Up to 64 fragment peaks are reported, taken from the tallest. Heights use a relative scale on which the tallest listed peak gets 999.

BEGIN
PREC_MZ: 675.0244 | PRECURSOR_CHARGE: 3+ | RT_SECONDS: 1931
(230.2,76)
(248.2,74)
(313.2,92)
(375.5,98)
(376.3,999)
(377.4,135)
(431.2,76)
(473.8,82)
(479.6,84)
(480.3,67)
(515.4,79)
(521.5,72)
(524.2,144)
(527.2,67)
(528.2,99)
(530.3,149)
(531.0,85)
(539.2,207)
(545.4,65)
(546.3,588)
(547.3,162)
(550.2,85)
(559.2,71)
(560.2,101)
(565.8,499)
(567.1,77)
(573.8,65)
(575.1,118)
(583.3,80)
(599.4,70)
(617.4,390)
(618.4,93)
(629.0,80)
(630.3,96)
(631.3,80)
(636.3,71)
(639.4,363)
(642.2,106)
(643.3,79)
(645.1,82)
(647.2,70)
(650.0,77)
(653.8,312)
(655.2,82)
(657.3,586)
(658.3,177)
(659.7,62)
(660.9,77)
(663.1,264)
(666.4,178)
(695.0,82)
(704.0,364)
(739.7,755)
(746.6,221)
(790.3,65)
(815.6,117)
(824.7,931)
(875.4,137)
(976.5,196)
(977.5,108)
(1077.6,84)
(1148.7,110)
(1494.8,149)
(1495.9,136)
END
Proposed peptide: [TMT6plex]-EEASGSSVTAEEAK[Acetyl]K[TMT6plex] (high, 99%)
Modified residues: a TMT 6/10/11-plex tag on the N-terminus, acetylation on K14 and a TMT 6/10/11-plex tag on K15 | Chemical formula: C79[13C]8H145N19[15N]2O33 | Calculated mass: 2022.0523 Da | Share of listed intensity explained: 65% | Cleavages seen: 11 of 14 | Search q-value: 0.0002 | Protein: X-ray repair cross-complementing protein 5 (XRCC5, P13010) | Location: 689-703 | Protein's organism: Homo sapiens | Order not shown by the fragments: E1-A3, S4-G5
Interpreted peaks:
mz,ion
376.3,y1 +K[TMT6plex]
546.3,y2 +K[Acetyl]
617.4,y3 +A
746.6,y4 +E
875.4,y5 +E
473.8,y6^2+ +A
524.2,y7^2+ +T
573.8,y8^2+ +V
660.9,y10^2+ +SS
559.2,b3 +[TMT6plex]-EEA
790.3,b6 +SGS
976.5,b8 +SV
1077.6,b9 +T
539.2,b9^2+
1148.7,b10 +A
575.1,b10^2+
639.4,b11^2+ +E
704.0,b12^2+ +E
739.7,b13^2+ +A
824.7,b14^2+ +K[Acetyl]
599.4,y3-H2O
515.4,y7-H2O^2+
530.3,b9-H2O^2+
565.8,b10-H2O^2+
630.3,b11-H2O^2+
695.0,b12-H2O^2+
815.6,b14-H2O^2+
377.4,y1 isotope
547.3,y2 isotope
977.5,b8 isotope

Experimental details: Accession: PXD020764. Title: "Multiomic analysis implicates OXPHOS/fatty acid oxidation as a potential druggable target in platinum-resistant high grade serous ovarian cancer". The sample comes from Homo sapiens. Cell lysates digested, acetyl-lysine peptides enriched with an antibody, TMT-10plex labelled with a pooled bridge channel, analysed by LC-MS/MS on an Orbitrap Fusion. Recorded for this sample: material: cells; health: high grade serous ovarian cancer; extract: acetyl-lysine peptide enrichment (acetylome); multiplexed conditions: cell line pairs (platinum-sensitive and resistant), carboplatin 8 h, 24 h or vehicle, plus bridge channel. Cleaved with trypsin. The peptide ions were fragmented by CID; the mass spectrometer was Orbitrap Fusion. MS2 resolution: low (0.5 m/z tolerance).